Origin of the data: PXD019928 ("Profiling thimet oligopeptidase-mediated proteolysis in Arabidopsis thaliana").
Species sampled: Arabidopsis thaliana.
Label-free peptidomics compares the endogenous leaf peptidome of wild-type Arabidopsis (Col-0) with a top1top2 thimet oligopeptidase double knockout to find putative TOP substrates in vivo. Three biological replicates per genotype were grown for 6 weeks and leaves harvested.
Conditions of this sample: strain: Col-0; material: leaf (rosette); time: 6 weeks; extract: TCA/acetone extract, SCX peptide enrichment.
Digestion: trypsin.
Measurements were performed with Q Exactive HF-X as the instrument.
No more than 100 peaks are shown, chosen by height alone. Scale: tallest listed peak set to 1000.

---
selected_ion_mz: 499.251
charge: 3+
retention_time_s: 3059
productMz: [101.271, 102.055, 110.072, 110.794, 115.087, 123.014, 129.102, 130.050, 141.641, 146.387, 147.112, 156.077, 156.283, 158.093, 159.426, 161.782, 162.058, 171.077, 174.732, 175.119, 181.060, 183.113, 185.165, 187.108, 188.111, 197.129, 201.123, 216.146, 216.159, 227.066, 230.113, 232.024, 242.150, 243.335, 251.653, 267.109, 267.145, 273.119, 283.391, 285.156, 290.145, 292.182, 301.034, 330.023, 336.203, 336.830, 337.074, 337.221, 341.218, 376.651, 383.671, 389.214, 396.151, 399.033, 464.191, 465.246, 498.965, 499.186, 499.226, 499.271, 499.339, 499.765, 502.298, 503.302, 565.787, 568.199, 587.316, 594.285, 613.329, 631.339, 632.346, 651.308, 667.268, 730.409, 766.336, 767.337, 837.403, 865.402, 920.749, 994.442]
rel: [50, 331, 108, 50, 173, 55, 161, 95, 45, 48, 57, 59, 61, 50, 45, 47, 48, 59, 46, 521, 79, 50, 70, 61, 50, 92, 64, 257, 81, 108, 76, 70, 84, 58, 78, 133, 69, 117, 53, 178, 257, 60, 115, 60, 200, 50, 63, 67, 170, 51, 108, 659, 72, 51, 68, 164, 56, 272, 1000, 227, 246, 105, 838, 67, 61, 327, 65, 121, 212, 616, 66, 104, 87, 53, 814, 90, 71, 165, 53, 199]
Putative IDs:
1) VVHQ(deam)EGDVEIVDR [0.99]
Chemical formula: C63H102N18O24; Bond coverage: 10 of 12; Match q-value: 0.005
What each peak is: 102.055 Imm-E | 110.072 Imm-H | 158.093 y1-NH3 | 175.119 y1 | 251.653 y4^2+ | 267.109 internal HQ(deam) | 273.119 y2-NH3 | 290.145 y2 | 336.203 b3 | 383.671 b7^2+ | 389.214 y3 | 396.151 internal HQ(deam)E | 465.246 b4 | 502.298 y4 | 503.302 y4 isotope | 594.285 b5 | 613.329 y5-H2O | 631.339 y5 | 632.346 y5 isotope | 651.308 b6 | 730.409 y6 | 766.336 b7 | 767.337 b7 isotope | 837.403 a8 | 865.402 b8 | 994.442 b9